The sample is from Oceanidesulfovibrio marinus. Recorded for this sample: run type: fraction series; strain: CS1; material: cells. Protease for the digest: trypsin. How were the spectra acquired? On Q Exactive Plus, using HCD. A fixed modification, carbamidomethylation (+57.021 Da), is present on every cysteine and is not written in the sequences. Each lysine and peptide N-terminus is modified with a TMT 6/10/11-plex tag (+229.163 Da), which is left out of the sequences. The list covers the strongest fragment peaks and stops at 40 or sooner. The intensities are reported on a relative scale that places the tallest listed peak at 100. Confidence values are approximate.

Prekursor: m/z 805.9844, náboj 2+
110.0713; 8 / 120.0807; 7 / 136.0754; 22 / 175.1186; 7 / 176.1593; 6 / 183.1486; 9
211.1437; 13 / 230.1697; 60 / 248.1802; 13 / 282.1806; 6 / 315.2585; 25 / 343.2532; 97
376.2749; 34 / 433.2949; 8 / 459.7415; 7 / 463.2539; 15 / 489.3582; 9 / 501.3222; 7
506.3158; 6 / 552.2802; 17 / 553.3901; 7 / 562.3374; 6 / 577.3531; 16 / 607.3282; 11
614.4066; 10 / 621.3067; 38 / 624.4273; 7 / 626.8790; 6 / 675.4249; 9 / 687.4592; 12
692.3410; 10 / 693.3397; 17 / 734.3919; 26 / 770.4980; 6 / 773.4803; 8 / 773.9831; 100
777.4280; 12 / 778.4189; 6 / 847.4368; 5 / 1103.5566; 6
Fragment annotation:
| m/z | ion |
|---|---|
| 136.0754 | imm Y |
| 230.1697 | tag ion |
| 315.2585 | a1+ |
| 343.2532 | b1+ |
| 376.2749 | y1+ |
| 489.3582 | y2+ |
| 501.3222 | b3+ |
| 614.4066 | b4+ |
| 687.4592 | y4+ |
| 770.4980 | y5-CH4SO+ |
| 773.9831 | precursor-CH4SO++ |
First choice: LSALYM(+15.99)PTLK
Est. probability: 0.99
Modified residues: oxidation on M6 | Chemical formula: C69[13C]8H129N13[15N]2O19S | Theoretical neutral mass: 1609.9519 Da | Intensity explained: 55% | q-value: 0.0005 | Order not fixed by the main ion series: S2-A3, Y5-M6, P7-T8